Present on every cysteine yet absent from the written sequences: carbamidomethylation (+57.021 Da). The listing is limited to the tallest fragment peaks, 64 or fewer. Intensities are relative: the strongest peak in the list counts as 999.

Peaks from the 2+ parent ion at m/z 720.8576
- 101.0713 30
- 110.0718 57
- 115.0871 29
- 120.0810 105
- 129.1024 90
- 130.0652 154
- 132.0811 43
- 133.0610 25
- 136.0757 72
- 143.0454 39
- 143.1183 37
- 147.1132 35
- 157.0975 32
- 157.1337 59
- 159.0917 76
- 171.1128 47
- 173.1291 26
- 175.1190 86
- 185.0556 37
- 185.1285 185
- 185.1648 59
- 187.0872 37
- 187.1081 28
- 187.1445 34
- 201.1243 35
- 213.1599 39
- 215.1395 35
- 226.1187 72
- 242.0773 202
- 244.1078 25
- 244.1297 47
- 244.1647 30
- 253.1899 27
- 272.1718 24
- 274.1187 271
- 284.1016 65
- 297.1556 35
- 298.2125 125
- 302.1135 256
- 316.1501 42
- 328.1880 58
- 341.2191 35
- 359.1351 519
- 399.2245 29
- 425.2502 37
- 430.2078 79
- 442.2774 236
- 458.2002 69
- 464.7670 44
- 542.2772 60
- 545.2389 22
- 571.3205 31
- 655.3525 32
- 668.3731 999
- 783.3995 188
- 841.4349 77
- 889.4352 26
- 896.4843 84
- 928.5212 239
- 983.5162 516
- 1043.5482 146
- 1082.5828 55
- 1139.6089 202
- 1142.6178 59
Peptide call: DWGVSLDPEPGLR
Estimated confidence: 99%
Calculated mass: 1439.7045 Da | Cleavages seen: 9 of 12 | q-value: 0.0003
Identified fragments:
668.3731	y6
359.1351	b3
983.5162	y9
274.1187	a2
302.1135	b2
442.2774	y4
1139.6089	y11
783.3995	y7
129.1024	internal-GV-CO
175.1190	y1
896.4843	y8
430.2078	a4
159.0917	imm. W
226.1187	internal-GVS-H2O
458.2002	b4
284.1016	b2-H2O
1082.5828	y10
171.1128	internal-GL
244.1297	internal-GVS
316.1501	internal-SLD
143.1183	internal-GL-CO
425.2502	y4-NH3
201.1243	internal-SL
157.0975	internal-GV
571.3205	y5
187.1081	internal-VS
173.1291	internal-SL-CO
244.1078	internal-WG
545.2389	b5

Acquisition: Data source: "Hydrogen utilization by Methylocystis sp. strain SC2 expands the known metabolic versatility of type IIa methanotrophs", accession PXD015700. The biological source of the sample is Methylocystis hydrogenophila. Sample details: strain: SC2; material: cells. Proteolysis: trypsin. Data acquired on Q Exactive.